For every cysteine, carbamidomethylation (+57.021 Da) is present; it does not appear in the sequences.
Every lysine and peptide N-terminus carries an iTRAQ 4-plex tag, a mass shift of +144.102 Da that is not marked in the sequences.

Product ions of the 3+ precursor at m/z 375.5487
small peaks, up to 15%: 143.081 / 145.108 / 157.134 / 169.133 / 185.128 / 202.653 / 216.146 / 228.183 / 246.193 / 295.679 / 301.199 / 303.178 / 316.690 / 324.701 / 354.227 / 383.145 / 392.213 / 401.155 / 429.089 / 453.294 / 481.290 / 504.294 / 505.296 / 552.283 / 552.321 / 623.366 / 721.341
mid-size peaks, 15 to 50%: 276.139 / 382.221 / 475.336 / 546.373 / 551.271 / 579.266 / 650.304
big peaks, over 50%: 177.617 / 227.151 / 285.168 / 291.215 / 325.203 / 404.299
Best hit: AS[Phospho]PVAALK - very high
Elemental formula: C42[13C]6H86N11[15N]2O15P; Calculated mass: 1123.6246 Da; Error: -0.3 ppm; Bonds covered: 6 of 7; Species: Homo sapiens; Precursor neutral mass: 1123.624 Da; Order taken from the database: P3-V4
Matched peaks:
* 143.08 = int. AA
* 145.11 = whole tag
* 157.13 = int. AL-CO
* 185.13 = int. AL
* 202.65 = y2(2+)
* 216.15 = b1
* 285.17 = b2-H3PO4
* 291.22 = y1
* 382.22 = b3-H3PO4
* 383.15 = b2
* 404.30 = y2
* 475.34 = y3
* 481.29 = b4-H3PO4
* 546.37 = y4
* 551.27 = a4
* 552.32 = b5-H3PO4
* 579.27 = b4
* 623.37 = b6-H3PO4
* 650.30 = b5
* 721.34 = b6

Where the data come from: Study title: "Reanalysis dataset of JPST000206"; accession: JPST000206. Taxonomy: Homo sapiens. The sample: strain: HCT116; material: cells; extract: IMAC phosphopeptide enrichment; itraq mix: metastatic clone (116, 117) and non-metastatic parent clone (114, 115). Enzyme used for proteolysis: trypsin. Source instrument: LTQ Orbitrap Velos.